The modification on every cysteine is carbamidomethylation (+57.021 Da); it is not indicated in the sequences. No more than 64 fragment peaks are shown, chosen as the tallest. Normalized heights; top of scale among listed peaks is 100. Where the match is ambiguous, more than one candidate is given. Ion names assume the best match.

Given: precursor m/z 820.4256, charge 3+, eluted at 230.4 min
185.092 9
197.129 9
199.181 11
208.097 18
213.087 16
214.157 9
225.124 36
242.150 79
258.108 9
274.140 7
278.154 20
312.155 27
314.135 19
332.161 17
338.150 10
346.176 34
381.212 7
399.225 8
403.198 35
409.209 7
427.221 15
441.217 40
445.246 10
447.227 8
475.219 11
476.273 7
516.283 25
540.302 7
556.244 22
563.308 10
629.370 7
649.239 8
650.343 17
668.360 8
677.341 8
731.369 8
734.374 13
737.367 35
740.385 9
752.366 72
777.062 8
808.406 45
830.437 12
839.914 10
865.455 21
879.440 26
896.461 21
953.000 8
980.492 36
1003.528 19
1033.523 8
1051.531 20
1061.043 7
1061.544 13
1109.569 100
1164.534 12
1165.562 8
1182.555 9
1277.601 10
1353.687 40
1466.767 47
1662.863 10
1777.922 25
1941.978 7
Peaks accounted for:
m/z 278.154: y2
m/z 441.217: y3
m/z 556.244: y4
m/z 752.366: y6
m/z 865.455: y7
m/z 980.492: y8
m/z 839.914: y13 2+
m/z 896.461: y14 2+
m/z 953.000: y15 2+
m/z 1003.528: y16 2+
m/z 1061.043: y17 2+
m/z 1109.569: y18 2+
m/z 242.150: b2
m/z 668.360: b6
m/z 225.124: b2-NH3
m/z 650.343: b6-H2O
m/z 214.157: a2
m/z 185.092: internal PD-CO
m/z 197.129: internal PV
m/z 213.087: internal PD
m/z 312.155: internal PVN(+0.98)
m/z 314.135: internal PDT
m/z 427.221: internal PDTI
m/z 475.219: internal PVN(+0.98)Y
m/z 540.302: internal PDTII
m/z 1061.544: y17 2+ 13C
Candidate sequences:
  IQPDTIIQVWREDIPVN(+0.98)YMK (confidence 0.99)
Monoisotopic mass: 2458.2566 Da | Bond coverage: 12 of 19 | Source protein: Beta-hexosaminidase subunit alpha (HEXA, P06865) | Residues: 383-402 | Taxon: Homo sapiens | Neutral mass: 2458.255 Da | Residues the ladder does not order: I1-Q2, Q8-E12, P15-V16, M19-K20

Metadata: Taxonomy: Homo sapiens. Recorded for this sample: material: high-grade serous ovarian tumour tissue; clinical group: high-grade serous ovarian cancer. The protease here was trypsin. Fragmentation | HCD.